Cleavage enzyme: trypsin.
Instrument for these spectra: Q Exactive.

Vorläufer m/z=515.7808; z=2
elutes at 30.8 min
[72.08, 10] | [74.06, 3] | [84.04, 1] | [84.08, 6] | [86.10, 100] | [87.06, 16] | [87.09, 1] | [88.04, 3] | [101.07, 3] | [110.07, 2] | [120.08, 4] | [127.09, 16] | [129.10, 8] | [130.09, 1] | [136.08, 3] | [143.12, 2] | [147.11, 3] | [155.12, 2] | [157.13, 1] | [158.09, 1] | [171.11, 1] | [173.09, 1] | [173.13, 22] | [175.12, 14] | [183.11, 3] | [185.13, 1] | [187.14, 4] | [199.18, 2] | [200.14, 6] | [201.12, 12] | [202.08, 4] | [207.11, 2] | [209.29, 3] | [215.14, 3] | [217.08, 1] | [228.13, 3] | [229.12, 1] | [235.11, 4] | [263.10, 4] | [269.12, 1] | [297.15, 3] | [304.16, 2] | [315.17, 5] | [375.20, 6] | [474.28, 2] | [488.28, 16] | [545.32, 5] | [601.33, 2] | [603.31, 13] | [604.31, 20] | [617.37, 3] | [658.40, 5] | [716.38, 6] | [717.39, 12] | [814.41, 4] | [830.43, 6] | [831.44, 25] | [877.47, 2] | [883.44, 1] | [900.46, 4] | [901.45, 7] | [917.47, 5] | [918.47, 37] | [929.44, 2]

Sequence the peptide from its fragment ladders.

The precursor has m/z 515.7808 and charge 2+, which gives a neutral mass of 1029.547 Da.

y series, C-terminal residue first, counted from water plus a proton (19.018):
y1 175.12: +156.10 = R
y2 304.16: +129.04 = E
y3 375.20: +71.04 = A
y4 488.28: +113.08 = L/I
y5 603.31: +115.03 = D
y7 830.43: +227.12 = a gap that may be A + R, or L/I + N, or Q + V (this step gives no order)
y8 917.47: +87.04 = S
Whole peptide (MH+) minus the last y ion: 113.08 = L/I

Start at 1.007 (a proton) and follow the b series from the N-terminus:
b2 201.12: +200.11 = a gap that may be L/I + S, or T + V (this step gives no order)
b3 315.17: +114.05 = N

Across the two ladders, b 315.17 to the complement of y 603.31: 113.08 = L/I

matched_peptide = ISNLDLAER; calculated_mass = 1029.545 Da. Note that the steps do not separate L from I.

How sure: almost certain, 99%
Assignments: [(84.04, "imm E-H2O"), (86.10, "imm L/I"), (87.06, "imm N"), (88.04, "imm D"), (157.13, "int(LA-CO)"), (158.09, "y1-NH3"), (173.13, "a2"), (175.12, "y1"), (183.11, "b2-H2O"), (185.13, "int(LA)"), (200.14, "int(NL-CO)"), (201.12, "b2"), (202.08, "int(SN)"), (228.13, "int(NL)"), (229.12, "int(LD)"), (297.15, "b3-H2O"), (304.16, "y2"), (315.17, "b3"), (375.20, "y3"), (488.28, "y4"), (603.31, "y5"), (830.43, "y7"), (917.47, "y8")]